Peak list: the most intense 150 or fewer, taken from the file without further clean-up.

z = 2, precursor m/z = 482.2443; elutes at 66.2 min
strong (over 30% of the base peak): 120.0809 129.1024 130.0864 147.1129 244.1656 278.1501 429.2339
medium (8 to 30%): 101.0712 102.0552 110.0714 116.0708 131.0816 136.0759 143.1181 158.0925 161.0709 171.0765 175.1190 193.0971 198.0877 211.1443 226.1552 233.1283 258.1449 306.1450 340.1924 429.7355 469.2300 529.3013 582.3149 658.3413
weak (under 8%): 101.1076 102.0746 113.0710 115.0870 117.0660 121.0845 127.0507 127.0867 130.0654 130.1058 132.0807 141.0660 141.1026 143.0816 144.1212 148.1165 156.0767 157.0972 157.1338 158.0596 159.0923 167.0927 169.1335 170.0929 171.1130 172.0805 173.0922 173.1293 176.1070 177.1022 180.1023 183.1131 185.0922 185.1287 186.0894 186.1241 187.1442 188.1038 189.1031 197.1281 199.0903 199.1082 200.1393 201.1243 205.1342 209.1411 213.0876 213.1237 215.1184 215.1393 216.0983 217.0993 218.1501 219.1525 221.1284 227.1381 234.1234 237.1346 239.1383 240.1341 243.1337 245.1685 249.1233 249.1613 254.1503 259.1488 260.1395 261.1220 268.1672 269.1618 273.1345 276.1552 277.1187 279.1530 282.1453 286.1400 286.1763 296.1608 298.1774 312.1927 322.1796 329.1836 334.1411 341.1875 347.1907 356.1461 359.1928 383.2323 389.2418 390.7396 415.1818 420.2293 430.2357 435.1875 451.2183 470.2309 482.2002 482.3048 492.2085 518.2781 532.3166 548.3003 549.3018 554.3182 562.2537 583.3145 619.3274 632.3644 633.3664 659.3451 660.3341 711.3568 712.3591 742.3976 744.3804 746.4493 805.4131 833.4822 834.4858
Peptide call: (cam)-TFEGIDPK [probable, 90%]
Molecular formula: C43H66N10O15 | Calculated monoisotopic mass: 962.4709 Da | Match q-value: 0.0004 | Taxon: Homo sapiens | Neutral mass: 962.474 Da
Ion assignments: immonium K = 101.1076 | immonium E = 102.0552 | immonium F = 120.0809 | immonium F iso1 = 121.0845 | y(1)-H2O = 129.1024 | y(1)-NH3 = 130.0864 | y(1)-H2O iso1 = 130.1058 | a(1) = 131.0816 | y(1) = 147.1129 | y(1) iso1 = 148.1165 | y(2)-H2O = 226.1552 | y(2)-NH3 = 227.1381 | y(2) = 244.1656 | y(2) iso1 = 245.1685 | a(2) = 278.1501 | a(2) iso1 = 279.1530 | internal-GID = 286.1400 | b(2) = 306.1450 | internal-FEG = 334.1411 | y(3) = 359.1928 | internal-EGID = 415.1818 | b(3) = 435.1875 | b(4) = 492.2085 | y(5) = 529.3013 | y(6) = 658.3413 | y(6) iso1 = 659.3451 | y(7) = 805.4131

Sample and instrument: Organism: Homo sapiens. Sample details: material: skin stratum corneum (tape strip); clinical group: actinic keratosis lesion. The proteins underwent trypsin digestion. Note that the data were acquired on Q Exactive with HCD fragmentation.